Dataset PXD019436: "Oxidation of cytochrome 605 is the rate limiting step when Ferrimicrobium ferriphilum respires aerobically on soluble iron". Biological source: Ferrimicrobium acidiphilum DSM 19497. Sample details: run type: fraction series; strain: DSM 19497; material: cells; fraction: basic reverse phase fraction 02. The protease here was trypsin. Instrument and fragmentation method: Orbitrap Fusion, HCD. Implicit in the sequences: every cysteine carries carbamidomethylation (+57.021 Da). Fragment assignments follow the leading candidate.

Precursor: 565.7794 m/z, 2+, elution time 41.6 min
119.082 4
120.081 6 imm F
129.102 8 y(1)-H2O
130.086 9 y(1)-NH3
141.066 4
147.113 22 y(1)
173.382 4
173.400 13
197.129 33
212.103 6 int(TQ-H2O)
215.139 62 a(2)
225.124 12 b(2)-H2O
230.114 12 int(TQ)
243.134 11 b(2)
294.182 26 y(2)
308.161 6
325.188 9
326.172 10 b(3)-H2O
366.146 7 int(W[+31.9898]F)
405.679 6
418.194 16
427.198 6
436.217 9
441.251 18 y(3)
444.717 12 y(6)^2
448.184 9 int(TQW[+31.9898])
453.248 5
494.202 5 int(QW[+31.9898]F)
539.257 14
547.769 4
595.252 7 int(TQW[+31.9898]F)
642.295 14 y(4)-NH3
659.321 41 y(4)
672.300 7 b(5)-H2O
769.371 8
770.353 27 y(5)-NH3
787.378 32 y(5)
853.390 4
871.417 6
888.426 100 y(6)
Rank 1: ELTQW[+31.9898]FFK, probable
Modified residues: dioxidation on W5
Formula: C55H75N11O15
Monoisotopic mass: 1129.5444 Da
Precursor mass error: -0.1 ppm
Intensity explained: 75%
Backbone bonds with an ion: 6 of 7
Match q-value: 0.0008
Protein match: Leucine--tRNA ligase (leuS, A0A0D8FV22)
Observed mass: 1129.544 Da
Residues whose order the peaks leave open: E1-L2